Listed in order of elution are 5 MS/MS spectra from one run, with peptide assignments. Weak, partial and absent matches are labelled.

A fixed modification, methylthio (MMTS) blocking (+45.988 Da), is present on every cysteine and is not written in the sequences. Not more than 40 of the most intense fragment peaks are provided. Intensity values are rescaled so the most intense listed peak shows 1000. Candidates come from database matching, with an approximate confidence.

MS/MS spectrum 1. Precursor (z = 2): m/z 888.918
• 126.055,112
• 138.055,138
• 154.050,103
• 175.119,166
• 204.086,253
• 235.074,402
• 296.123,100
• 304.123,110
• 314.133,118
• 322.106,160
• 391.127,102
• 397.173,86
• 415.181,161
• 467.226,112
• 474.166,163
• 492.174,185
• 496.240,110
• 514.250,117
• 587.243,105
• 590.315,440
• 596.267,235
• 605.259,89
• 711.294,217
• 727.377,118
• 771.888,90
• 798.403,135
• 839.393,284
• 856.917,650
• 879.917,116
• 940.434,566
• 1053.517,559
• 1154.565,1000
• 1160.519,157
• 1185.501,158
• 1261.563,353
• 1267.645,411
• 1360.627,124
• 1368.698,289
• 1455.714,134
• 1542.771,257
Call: SM[Oxidation]SSTLTLTKDEYER (confidence 99%)
Elemental formula: C73H121N19O30S
Calculated monoisotopic mass: 1775.8247 Da
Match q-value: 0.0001
Observed mass: 1775.821 Da
Matched peaks: y1+ 175.12, b2+ 235.07, b3+ 322.11, b4-H2O+ 391.13, y3+ 467.23, b5-H2O+ 492.17, y4+ 596.27, b6-H2O+ 605.26, y5+ 711.29, y13++ 771.89, y6+ 839.39, parent-CH4SO++ 856.92, parent-H2O++ 879.92, y7+ 940.43, y8+ 1053.52, y9+ 1154.57, y10+ 1267.65, y11+ 1368.70, y12+ 1455.71, y13+ 1542.77

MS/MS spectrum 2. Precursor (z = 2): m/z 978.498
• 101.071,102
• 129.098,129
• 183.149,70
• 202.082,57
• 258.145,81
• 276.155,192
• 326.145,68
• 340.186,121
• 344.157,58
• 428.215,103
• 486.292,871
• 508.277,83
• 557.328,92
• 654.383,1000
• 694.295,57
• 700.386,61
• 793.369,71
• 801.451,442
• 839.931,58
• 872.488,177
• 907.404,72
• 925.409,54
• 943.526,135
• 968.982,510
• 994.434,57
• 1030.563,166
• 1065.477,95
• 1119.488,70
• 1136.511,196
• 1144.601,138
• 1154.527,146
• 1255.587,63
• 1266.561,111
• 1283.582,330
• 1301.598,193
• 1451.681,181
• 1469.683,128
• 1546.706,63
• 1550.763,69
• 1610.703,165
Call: EFKCRVNSAAFPAPIEK selected as M+3 (confidence 99%)
Elemental formula: C87H137N23O24S2
Calculated monoisotopic mass: 1951.9648 Da
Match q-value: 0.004
Observed mass: 1954.981 Da (M+3 peak)
Matched peaks: int NS 202.08, y2-H2O+ 258.15, y2+ 276.16, int PIE 340.19, int NSAA 344.16, y4+ 486.29, int PAPIE 508.28, y5+ 557.33, y6+ 654.38, y13++ 700.39, y7+ 801.45, y8+ 872.49, y9+ 943.53, y10+ 1030.56, y11+ 1144.60

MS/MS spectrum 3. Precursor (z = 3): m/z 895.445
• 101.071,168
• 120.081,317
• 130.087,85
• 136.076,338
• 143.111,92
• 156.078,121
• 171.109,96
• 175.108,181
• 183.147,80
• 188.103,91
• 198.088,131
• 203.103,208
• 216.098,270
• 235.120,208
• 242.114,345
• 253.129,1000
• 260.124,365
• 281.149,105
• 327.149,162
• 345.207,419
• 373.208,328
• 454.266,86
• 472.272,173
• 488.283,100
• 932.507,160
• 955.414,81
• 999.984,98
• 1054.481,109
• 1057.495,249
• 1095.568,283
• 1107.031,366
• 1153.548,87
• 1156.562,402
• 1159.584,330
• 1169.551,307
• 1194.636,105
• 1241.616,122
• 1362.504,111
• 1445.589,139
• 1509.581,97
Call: TTGIVVDSGDGVSHTVPIYEGYALPH (confidence 90%)
Elemental formula: C120H182N30O40
Calculated monoisotopic mass: 2683.3130 Da
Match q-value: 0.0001
Observed mass: 2683.313 Da
Matched peaks: immonium Y 136.08, y1+ 156.08, a2+ 175.11, b2+ 203.10, y2-H2O+ 235.12, b3-H2O+ 242.11, y2+ 253.13, b3+ 260.12, b4+ 373.21, b5-H2O+ 454.27, b5+ 472.27, y19++ 999.98, y20++ 1057.50, y21++ 1107.03, y22++ 1156.56, y10+ 1159.58, y24++ 1241.62

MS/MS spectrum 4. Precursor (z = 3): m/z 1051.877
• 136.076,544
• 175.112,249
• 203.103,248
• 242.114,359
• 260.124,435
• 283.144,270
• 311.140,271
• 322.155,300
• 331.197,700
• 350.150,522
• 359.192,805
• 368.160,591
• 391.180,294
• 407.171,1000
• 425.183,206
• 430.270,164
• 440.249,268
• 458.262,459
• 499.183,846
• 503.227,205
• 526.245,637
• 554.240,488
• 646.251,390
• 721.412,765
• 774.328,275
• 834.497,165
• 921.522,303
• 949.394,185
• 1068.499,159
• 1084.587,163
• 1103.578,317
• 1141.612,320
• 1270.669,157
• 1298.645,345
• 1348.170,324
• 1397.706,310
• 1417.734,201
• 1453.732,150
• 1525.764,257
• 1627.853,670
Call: TTGVVVDSGDGVTHTVPIFEGYSLPHAIQR selected as M+1 (confidence 90%)
Elemental formula: C140H218N38O45
Calculated monoisotopic mass: 3151.5938 Da
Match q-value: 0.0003
Observed mass: 3152.609 Da (M+1 peak)
Matched peaks: immonium Y 136.08, b2+ 203.10, b3-H2O+ 242.11, b3+ 260.12, a4+ 331.20, b4+ 359.19, a5+ 430.27, b5-H2O+ 440.25, b5+ 458.26, y6+ 721.41, y7+ 834.50, y8+ 921.52, y9+ 1084.59, y10+ 1141.61, y11+ 1270.67, y24++ 1298.65, y25++ 1348.17, y26++ 1397.71, y12+ 1417.73, b16+ 1525.76, y14+ 1627.85

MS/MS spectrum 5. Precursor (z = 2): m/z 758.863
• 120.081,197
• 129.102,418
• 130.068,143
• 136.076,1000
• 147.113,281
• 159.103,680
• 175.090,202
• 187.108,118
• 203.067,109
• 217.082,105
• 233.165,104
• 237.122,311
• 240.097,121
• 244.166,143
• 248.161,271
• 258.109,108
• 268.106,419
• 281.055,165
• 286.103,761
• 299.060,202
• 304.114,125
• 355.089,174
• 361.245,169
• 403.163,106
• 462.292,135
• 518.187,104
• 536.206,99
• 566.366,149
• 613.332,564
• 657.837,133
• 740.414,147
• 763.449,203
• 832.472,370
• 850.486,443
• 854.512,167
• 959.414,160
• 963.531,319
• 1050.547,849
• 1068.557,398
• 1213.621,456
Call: not identified
Observed mass: 1515.711 Da

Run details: Digestion: trypsin. For these measurements the instrument was LTQ Orbitrap Elite.